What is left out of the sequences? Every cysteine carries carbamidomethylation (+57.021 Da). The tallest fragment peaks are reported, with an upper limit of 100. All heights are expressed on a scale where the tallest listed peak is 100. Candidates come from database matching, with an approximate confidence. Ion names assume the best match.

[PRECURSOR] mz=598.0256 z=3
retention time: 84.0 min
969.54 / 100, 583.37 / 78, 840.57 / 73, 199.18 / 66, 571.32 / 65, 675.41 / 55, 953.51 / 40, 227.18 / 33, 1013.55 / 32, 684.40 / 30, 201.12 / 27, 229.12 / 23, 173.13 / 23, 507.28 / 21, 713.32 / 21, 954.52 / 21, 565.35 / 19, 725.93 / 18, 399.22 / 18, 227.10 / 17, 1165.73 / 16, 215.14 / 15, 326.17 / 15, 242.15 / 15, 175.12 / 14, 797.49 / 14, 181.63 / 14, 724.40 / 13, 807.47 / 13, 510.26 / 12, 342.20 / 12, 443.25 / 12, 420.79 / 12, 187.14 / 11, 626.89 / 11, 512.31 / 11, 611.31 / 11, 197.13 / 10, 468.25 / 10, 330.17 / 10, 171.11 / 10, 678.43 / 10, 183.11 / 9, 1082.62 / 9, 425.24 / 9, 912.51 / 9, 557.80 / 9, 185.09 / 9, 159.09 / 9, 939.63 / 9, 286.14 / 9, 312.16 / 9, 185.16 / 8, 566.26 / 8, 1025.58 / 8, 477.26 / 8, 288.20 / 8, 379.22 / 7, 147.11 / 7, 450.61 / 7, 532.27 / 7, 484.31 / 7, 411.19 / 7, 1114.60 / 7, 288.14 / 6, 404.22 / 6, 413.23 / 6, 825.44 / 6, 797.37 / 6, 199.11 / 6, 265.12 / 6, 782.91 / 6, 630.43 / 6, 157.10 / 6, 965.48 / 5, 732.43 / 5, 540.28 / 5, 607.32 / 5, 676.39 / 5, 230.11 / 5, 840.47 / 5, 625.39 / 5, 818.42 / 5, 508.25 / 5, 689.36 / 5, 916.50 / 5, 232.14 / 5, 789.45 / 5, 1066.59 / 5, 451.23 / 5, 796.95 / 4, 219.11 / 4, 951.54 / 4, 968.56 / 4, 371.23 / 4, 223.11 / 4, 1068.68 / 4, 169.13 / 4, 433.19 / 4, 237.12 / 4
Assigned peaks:
- y1+, 175.12
- y5+, 630.43
- y7+, 840.57
- y7++, 420.79
- y8+, 939.63
- y9+, 1068.68
- y10+, 1165.73
- y10++, 583.37
- y11++, 626.89
- y12++, 675.41
- y13++, 725.93
- b2+, 229.12
- b3+, 342.20
- b4+, 443.25
- b4-H2O+, 425.24
- a2+, 201.12
- TPS internal, 286.14
- DLT-H2O internal, 312.16
- PEV internal, 326.17
- DLT internal, 330.17
- LTPS internal, 399.22
- PSPE internal, 411.19
- PSPEV internal, 510.26
First choice: LDLTPSPEVPLTILKR, probability 99%
Modified residues: none
Formula: C82H142N20O24
Theoretical neutral mass: 1791.0506 Da
Matched intensity: 32%
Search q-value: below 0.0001
Protein: Legumain (Lgmn, G3I1H5)
Species: Cricetulus griseus
Residues whose order the peaks leave open: L1-D2, P10-L11, T12-K15

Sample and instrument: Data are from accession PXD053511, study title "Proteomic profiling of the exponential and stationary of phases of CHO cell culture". Derived from Cricetulus griseus. A non-antibody-producing CHO-K1GS cell line was grown in shake flasks to compare the proteome of exponential and stationary growth phases. Cells were harvested at 96 h (exponential, n = 4 flasks) and at 168 h (stationary, n = 4 flasks) after seeding. The sample: strain: CHO-K1GS (non-antibody producing); material: cell pellet; medium: CD FortiCHO with 4 mM L-glutamine; treatment: cycloheximide before harvest; dose: 100 µg/ml for 5 min; time: 96 h (exponential phase). Cleavage enzyme: trypsin. The mass spectrometer used was Orbitrap Eclipse, with HCD as the fragmentation method.